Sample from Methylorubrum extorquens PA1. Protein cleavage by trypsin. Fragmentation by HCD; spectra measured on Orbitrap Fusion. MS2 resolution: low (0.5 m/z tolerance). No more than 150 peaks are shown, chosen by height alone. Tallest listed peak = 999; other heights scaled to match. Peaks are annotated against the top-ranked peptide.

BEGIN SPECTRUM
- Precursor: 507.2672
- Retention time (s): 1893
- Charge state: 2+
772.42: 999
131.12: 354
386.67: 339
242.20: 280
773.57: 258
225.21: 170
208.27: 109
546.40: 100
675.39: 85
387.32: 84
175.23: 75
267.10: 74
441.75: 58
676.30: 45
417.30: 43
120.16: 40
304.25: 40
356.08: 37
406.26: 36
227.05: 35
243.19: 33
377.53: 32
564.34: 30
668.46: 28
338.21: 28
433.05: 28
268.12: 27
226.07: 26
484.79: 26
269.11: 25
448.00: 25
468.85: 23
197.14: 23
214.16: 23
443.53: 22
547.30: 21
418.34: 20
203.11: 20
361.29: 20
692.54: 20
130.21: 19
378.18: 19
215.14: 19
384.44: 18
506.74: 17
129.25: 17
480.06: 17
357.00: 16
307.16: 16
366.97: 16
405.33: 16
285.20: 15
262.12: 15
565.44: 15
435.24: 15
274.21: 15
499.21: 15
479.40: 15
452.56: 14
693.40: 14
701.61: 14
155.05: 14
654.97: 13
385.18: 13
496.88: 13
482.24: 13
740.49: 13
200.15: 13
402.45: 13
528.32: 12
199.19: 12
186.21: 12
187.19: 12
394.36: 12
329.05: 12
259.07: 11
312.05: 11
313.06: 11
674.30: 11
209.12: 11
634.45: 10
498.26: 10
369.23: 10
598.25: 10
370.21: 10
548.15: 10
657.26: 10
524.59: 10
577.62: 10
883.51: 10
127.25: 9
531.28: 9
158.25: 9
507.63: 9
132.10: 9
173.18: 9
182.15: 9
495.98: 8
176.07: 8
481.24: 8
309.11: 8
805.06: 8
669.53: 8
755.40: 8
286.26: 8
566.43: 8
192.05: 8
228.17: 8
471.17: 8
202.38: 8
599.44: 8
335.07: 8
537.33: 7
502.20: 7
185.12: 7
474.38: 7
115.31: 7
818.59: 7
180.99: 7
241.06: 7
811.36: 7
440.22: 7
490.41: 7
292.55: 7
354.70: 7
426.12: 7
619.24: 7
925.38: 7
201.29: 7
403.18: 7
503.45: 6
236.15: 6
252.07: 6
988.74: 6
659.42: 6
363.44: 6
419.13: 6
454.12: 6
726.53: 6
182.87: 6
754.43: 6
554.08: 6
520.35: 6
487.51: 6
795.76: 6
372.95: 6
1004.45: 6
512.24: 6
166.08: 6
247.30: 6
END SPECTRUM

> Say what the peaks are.
y1 (175.23); y2 (304.25); y3 (417.30); y4 (546.40); y5 (675.39); y5^2 (338.21); y6 (772.42); y6^2 (386.67); b2 (242.20); y7-H2O^2 (441.75); b2-NH3 (225.21); a2 (214.16); y4 M+1 (547.30); y5 M+1 (676.30); y6 M+1 (773.57)

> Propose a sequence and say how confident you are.
LQPEELER
How sure: almost certain, 99%

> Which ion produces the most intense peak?
m/z 772.42, ion y6, the last 6 residues (PEELER), charge 1+.

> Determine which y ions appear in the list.
y1, y2, y3, y4, y5 and y6.

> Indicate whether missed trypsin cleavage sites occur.
It has none.

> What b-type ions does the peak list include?
b2.